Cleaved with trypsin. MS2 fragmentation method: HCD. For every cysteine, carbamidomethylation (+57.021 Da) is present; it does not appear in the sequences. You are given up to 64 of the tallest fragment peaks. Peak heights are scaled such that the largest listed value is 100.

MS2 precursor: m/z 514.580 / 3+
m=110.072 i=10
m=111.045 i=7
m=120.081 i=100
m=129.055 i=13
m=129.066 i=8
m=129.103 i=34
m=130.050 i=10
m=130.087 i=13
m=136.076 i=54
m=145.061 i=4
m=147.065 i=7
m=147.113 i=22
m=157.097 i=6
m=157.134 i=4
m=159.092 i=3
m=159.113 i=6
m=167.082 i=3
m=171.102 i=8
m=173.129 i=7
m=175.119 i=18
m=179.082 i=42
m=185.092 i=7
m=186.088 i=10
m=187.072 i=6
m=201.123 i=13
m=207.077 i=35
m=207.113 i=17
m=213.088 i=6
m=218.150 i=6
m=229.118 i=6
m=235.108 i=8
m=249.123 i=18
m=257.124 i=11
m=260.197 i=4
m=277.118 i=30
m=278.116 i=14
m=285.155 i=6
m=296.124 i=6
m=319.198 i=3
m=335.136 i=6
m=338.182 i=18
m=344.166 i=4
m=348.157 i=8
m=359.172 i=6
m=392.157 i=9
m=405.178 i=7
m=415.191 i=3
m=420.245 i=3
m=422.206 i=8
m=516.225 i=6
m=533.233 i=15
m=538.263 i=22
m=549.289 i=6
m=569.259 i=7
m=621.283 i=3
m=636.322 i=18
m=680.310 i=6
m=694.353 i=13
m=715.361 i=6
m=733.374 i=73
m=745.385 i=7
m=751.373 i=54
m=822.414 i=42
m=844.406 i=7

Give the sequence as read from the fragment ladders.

The precursor, m/z 514.580 with charge state 3+, has neutral mass 1540.718 Da.

y ions read from the C-terminal end; the starting point is water plus a proton (19.018):
y1 147.113: +128.095 = K
y2 218.150: +71.037 = A
y3 319.198: +101.048 = T
y4 420.245: +101.047 = T
y5 549.289: +129.044 = E
y6 636.322: +87.033 = S
y7 733.374: +97.052 = P
From the final y ion to the full peptide (MH+): 808.35 = an unread stretch

The b series goes from the N-terminus, and its starting value is a proton (1.007):
b2 277.118: +276.111 = a mass that would fit E + F
b3 348.157: +71.039 = A
b4 405.178: +57.021 = G
b5 533.233: +128.055 = Q
b6 680.310: +147.077 = F

Given the precursor mass, the b ion at 680.310 and the y ion at 733.374 break bonds that are 129.05 apart: E

These steps get as far as [276.111]AGQFEPSETTAK, leaving the gaps open.

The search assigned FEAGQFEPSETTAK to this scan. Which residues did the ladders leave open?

The gap of 276.111 is FE, calculated 276.111.
Whole peptide: calculated 1540.705 Da, measured 1540.718.

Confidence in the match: fairly high, 90%
Interpreted peaks: 120.081 -> immonium F; 129.103 -> y(1)-18; 130.087 -> y(1)-17; 147.113 -> y(1); 201.123 -> y(2)-17; 218.150 -> y(2); 249.123 -> a(2); 257.124 -> AGQ internal; 277.118 -> b(2); 319.198 -> y(3); 348.157 -> b(3); 405.178 -> b(4); 420.245 -> y(4); 533.233 -> b(5); 549.289 -> y(5); 636.322 -> y(6); 680.310 -> b(6); 715.361 -> y(7)-18; 733.374 -> y(7); 844.406 -> y(8)-18